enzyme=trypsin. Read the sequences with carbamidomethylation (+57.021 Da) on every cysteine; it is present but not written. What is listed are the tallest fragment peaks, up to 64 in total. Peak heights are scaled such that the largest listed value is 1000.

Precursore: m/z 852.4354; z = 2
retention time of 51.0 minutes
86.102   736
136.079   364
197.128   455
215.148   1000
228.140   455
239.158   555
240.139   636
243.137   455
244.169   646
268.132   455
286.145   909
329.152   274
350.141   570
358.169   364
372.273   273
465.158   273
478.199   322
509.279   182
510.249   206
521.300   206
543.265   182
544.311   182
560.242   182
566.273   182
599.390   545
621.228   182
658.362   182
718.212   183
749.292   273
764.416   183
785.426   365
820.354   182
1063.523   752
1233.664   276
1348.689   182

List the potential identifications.
EILDGLDYGEVQKPK, probability 99%

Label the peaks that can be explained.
[(244.17, "y2"), (372.27, "y3"), (599.39, "y5"), (1063.52, "y9"), (1233.66, "y11"), (1348.69, "y12"), (243.14, "b2"), (510.25, "b5-H2O"), (215.15, "a2"), (286.15, "internal-LDG"), (350.14, "internal-YGE"), (136.08, "Imm-Y")]

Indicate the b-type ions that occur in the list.
b2.

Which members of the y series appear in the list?
y2, y3, y5, y9, y11 and y12.

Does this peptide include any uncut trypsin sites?
Missed cleavages: none.